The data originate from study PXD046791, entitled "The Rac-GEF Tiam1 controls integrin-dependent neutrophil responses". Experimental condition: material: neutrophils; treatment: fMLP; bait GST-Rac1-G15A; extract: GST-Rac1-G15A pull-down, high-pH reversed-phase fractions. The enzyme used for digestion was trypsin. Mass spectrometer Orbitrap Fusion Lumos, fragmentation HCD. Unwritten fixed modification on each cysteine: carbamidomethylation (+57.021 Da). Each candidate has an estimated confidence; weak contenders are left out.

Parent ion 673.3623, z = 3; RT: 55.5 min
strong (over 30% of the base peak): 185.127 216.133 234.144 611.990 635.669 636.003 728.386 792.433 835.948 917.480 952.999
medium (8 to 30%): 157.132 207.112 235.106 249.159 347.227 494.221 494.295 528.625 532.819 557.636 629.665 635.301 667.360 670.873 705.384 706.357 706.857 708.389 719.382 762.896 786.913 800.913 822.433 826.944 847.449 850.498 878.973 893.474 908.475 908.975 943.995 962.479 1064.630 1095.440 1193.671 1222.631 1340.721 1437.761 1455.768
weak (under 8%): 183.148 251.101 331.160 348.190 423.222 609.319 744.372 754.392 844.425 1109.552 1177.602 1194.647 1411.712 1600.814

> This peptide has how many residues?
A total of 17 residues.

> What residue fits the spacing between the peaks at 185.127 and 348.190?
Between the peaks lies a gap of 163.063, matching tyrosine (Y), for which the residue mass is 163.063.

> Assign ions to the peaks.
y2 234.144; y3 347.227; y4 494.295; y5 609.319; y6 708.389; y7 850.498; y9 1064.630; y9 2+ 532.819; y10 1193.671; y11 2+ 670.873; y12 1455.768; y12 2+ 728.386; y13 2+ 792.433; y14 2+ 835.948; y14 3+ 557.636; y15 2+ 917.480; y15 3+ 611.990; y16 2+ 952.999; y16 3+ 635.669; b2 185.127; b3 348.190; b12 2+ 705.384; b13 2+ 762.896; y2-H2O 216.133; y12-H2O 1437.761; y12-H2O 2+ 719.382; y14-H2O 2+ 826.944; y15-H2O 2+ 908.475; y15-NH3 2+ 908.975; y16-H2O 2+ 943.995; b6-NH3 2+ 331.160; a2 157.132; prec-H2O 3+ 667.360; internal AY-CO 207.112; internal AY 235.106; internal YS 251.101; internal YSKD 494.221; y16 3+ isotope 636.003

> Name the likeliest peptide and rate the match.
IAYSKDFETLK(me)VDFLSK
Probability correct: 0.90